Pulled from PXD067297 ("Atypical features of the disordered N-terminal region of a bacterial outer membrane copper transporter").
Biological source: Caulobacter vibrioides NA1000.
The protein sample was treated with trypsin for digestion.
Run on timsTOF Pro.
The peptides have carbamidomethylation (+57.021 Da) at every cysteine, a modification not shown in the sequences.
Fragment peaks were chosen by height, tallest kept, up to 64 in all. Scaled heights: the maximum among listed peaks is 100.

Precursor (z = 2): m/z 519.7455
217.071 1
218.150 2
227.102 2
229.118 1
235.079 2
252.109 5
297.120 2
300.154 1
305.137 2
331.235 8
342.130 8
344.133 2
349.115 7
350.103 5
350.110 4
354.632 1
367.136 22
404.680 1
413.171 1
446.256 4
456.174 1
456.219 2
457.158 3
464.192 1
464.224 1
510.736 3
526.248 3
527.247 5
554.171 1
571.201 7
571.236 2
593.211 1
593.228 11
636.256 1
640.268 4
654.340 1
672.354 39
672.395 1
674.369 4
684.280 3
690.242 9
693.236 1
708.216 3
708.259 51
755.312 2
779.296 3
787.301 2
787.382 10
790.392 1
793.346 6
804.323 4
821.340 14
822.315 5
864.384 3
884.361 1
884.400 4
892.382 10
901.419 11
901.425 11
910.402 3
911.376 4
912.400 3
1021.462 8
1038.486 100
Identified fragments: 218.150 [y2]; 331.235 [y3]; 446.256 [y4]; 672.354 [y6]; 787.382 [y7]; 901.425 [y8]; 252.109 [b2]; 367.136 [b3]; 464.192 [b4]; 593.228 [b5]; 297.120 [b5²⁺]; 708.259 [b6]; 354.632 [b6²⁺]; 821.340 [b7]; 892.382 [b8]; 654.340 [y6-H2O]; 884.400 [y8-NH3]; 235.079 [b2-NH3]; 350.110 [b3-NH3]; 690.242 [b6-H2O]; 804.323 [b7-NH3]; 793.346 [a7]; 864.384 [a8]; 510.736 [prec-H2O²⁺]; 1038.486 [prec]; 227.102 [PE internal]; 229.118 [DL internal]; 300.154 [DLA internal]; 342.130 [DPE internal]; 456.174 [NDPE internal]; 457.158 [DPED internal]; 526.248 [PEDLA internal]
Rank 1: HNDPEDLAK - near certain, 99%
Formula: C43H67N13O17
Calculated mass: 1037.4778 Da
Mass error: -1.3 ppm
Share of listed intensity explained: 78%
Cleavages seen: 8 of 8
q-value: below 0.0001
Protein's organism: Caulobacter vibrioides
Observed mass: 1037.476 Da